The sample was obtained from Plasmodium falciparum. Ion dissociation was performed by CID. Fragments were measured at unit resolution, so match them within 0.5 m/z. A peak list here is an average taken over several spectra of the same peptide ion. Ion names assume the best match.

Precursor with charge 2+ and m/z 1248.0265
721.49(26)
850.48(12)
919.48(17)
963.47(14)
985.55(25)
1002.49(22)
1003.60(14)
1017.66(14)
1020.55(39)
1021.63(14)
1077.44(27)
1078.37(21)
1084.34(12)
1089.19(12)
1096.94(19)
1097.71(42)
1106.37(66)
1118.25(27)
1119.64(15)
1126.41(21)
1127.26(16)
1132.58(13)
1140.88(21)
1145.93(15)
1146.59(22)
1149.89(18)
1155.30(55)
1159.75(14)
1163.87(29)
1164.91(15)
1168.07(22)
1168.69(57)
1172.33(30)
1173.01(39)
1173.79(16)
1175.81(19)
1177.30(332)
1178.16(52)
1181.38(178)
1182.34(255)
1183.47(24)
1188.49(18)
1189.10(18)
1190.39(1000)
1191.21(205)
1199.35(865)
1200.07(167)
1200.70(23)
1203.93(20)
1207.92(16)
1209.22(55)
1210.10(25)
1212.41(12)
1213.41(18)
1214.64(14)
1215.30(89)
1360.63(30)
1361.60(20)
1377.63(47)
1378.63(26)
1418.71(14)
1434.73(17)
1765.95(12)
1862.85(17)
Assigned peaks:
m/z 721.49: y6
m/z 919.48: y8-H3PO4
m/z 1020.55: y9-H3PO4
m/z 1021.63: y9-H3PO4 isotope
m/z 1077.44: b10
m/z 1078.37: b10 isotope
m/z 1119.64: y10-H3PO4
m/z 1155.30: y20(2+)
m/z 1199.35: precursor-H3PO4(2+)
m/z 1360.63: b13-NH3
m/z 1361.60: b13-NH3 isotope
m/z 1377.63: b13
m/z 1378.63: b13 isotope
m/z 1434.73: y13-H3PO4
Best candidate: VSGPYENSENSNVTS[+79.9663]ESEETKK
Est. probability: 0.80
Competing matches: VSGPYENSENSNVT[+79.9663]SESEETKK, 0.10; VSGPYENSENSNVTSES[+79.9663]EETKK, 0.10